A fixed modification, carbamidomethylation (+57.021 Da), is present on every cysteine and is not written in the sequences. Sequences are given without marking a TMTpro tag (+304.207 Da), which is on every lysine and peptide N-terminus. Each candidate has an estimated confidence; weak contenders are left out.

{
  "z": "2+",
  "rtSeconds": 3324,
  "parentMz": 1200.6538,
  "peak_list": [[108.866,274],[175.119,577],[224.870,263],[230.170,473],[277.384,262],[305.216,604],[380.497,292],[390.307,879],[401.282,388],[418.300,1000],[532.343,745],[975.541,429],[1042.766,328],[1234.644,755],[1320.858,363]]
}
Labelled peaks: y1 (175.12); cleaved tag (305.22); a1 (390.31); b1 (418.30); b2 (532.34); y11 (1234.64)
Proposed sequence: LNPGGYFIGTTPNSFELIR
P(correct): 0.90
Monoisotopic mass: 2399.2810 Da; Source protein: mRNA cap guanine-N(7) methyltransferase (Rnmt, Q9D0L8); Taxon: Mus musculus; Stretches of unproven order: P3-I8, G9-I18

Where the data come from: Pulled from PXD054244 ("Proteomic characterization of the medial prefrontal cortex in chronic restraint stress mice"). The sample was taken from Mus musculus. Digested with trypsin. The measurements were made on Orbitrap Fusion Lumos.